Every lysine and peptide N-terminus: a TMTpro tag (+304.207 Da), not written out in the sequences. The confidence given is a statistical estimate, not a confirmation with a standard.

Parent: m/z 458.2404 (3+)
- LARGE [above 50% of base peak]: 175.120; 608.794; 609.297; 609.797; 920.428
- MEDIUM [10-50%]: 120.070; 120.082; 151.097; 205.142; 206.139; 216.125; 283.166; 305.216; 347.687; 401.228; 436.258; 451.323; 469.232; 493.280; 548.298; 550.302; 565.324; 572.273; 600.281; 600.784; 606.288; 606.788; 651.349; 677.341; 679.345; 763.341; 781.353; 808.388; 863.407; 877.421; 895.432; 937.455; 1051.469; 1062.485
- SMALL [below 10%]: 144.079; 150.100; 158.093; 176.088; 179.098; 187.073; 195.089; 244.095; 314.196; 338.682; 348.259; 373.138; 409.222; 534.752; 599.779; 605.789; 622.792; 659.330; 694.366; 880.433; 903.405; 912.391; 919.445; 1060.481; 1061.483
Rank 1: MGGEEFSRR (confident)
Molecular formula: C51[13C]7H94N16[15N]2O18S
Calculated monoisotopic mass: 1371.6890 Da
Protein: Atlastin-1 (Atl1, Q8BH66)
Residues whose order the peaks leave open: F6-R8
Peak identities: y1 at 175.12, y4 at 565.32, y4^2 at 283.17, y5 at 694.37, y5^2 at 347.69, y7 at 880.43, y8 at 937.46, y8^2 at 469.23, b1 at 436.26, b2 at 493.28, b3 at 550.30, b4 at 679.35, b5 at 808.39, y1-17 at 158.09, y2-17 at 314.20, y3-17 at 401.23, y4-17 at 548.30, y5-17 at 677.34, y5-18^2 at 338.68, y7-17 at 863.41, y8-18 at 919.45, y8-17 at 920.43, a4 at 651.35, internal GE at 187.07, internal GGE at 244.10, internal GGEE at 373.14, imm F at 120.08, intact tag at 305.22

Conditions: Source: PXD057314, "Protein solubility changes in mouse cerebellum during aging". The biological source of the sample is Mus musculus. Conditions of this sample: run type: fraction series; material: cerebellum; fraction: 54. Proteins were subjected to digestion with trypsin. Spectra from Orbitrap Exploris 480, fragmentation method HCD.